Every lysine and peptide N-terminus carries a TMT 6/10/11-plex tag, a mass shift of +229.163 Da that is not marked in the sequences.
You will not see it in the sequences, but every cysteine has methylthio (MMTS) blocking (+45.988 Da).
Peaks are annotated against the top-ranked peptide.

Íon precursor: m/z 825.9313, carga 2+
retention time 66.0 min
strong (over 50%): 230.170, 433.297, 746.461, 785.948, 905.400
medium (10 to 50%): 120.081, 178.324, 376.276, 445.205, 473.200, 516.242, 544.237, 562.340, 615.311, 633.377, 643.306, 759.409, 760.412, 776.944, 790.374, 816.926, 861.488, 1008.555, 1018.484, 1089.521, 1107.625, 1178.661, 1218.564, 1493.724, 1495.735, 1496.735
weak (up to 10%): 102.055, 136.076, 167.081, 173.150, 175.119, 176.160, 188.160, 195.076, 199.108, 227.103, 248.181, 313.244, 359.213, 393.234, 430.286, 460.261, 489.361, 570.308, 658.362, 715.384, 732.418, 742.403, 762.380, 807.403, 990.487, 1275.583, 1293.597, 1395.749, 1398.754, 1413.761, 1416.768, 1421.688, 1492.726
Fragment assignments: 376.28: y(1) +K | 433.30: y(2) +G | 562.34: y(3) +E | 633.38: y(4) +A | 746.46: y(5) +L | 861.49: y(6) +D | 1008.56: y(7) +F | 1107.63: y(8) +V | 1178.66: y(9) +A | 473.20: b(1) +Y[Phospho] | 544.24: b(2) +A | 643.31: b(3) +V | 790.37: b(4) +F | 905.40: b(5) +D | 1018.48: b(6) +L | 1089.52: b(7) +A | 1218.56: b(8) +E | 1275.58: b(9) +G | 445.21: a(1) | 516.24: a(2) | 615.31: a(3) | 762.38: a(4) | 990.49: a(6) | 776.94: prec-H3PO4++ | 816.93: prec-H2O++ | 102.06: imm(E) | 120.08: imm(F) | 136.08: imm(Y) | 230.17: intact tag
ID: Y[Phospho]AVFDLAEGK (confidence 0.99)
Elemental formula: C68[13C]8H118N13[15N]2O23P
Error: +0.5 ppm
Explained intensity: 72%
Backbone bonds with an ion: 9 of 9
Organism: Mus musculus
Precursor neutral mass: 1649.848 Da
Residues the ladder does not order: none

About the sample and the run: The sample analysed here came from Mus musculus. Experimental condition: strain: C57BL/6J; material: quadriceps muscle; extract: TiO2 phosphopeptide enrichment (acetyl-lysine flow-through); sex: male; mixed groups: young, aged, aged + Corylin, pooled reference. Protein digestion was performed with trypsin. Spectra from Orbitrap Fusion Lumos.